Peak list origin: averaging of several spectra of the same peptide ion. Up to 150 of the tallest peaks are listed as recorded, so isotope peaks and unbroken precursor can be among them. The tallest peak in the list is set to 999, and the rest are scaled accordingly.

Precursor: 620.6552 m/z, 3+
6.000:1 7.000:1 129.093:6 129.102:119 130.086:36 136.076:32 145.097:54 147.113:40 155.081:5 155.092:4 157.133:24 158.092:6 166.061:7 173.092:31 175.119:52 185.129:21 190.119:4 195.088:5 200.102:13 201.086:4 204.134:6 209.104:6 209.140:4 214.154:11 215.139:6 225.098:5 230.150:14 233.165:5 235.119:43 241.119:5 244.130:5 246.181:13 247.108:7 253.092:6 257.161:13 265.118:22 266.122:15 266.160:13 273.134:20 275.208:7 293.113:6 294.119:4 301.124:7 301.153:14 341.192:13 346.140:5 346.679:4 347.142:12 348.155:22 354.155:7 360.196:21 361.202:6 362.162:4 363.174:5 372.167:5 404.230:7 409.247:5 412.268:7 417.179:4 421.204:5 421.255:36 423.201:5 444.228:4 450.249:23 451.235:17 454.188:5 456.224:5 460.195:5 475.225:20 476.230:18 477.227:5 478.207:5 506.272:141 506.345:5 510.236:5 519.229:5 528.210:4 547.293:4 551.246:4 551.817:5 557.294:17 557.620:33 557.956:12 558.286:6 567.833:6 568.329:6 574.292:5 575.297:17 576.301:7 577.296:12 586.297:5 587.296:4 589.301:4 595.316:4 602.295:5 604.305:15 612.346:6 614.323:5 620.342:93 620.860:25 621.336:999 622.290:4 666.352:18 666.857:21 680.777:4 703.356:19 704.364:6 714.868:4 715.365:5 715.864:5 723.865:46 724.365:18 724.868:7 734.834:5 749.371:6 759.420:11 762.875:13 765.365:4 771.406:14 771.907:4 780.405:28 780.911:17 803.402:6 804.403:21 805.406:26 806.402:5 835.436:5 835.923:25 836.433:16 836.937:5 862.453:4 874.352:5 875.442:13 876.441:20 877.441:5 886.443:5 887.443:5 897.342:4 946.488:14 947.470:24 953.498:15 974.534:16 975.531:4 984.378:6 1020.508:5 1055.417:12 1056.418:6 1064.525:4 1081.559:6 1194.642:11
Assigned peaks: y1 +K 147.113; y2 +K 275.208; y3 +H 412.268; y5 +AE 612.346; y6 +F 759.420; y8 +GH 953.498; y9 +Q 1081.559; y10 +L 1194.642; y11^2 +H 666.352; y12^2 +N(deam) 723.865; y13^2 +I 780.405; b2 +TA 173.092; b3 +Q 301.153; y1-H2O 129.102; y1-NH3 130.086; y5-NH3 595.316; y9-NH3 1064.525; y10-NH3^2 589.301; y12-H2O^2 714.868; y13-H2O^2 771.406; y14-H2O^2 835.436; y14-NH3^2 835.923; b2-H2O 155.081; b9-H2O 946.488; b9-NH3 947.470; a2 145.097; internal FAE 348.155; y11^2 M+1 666.857; y12-H2O^2 M+1 715.365; y12-H2O^2 M+2 715.864; y12^2 M+1 724.365; y12^2 M+2 724.868; y13-H2O^2 M+1 771.907; y13^2 M+1 780.911; y14-NH3^2 M+1 836.433; y14-NH3^2 M+2 836.937
Putative peptide: TAQIN(deam)HLQGHFAEHKK
Confidence in the match: 99%
Modified residues: deamidation on N5; Protein: Small ribosomal subunit protein uS15 (rpsO, P0ADZ4); Organism: Escherichia coli; Residues the ladder does not order: T1-A2, G9-H10, A12-E13

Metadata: Sampled organism(s): Escherichia coli. Acquired with HCD fragmentation.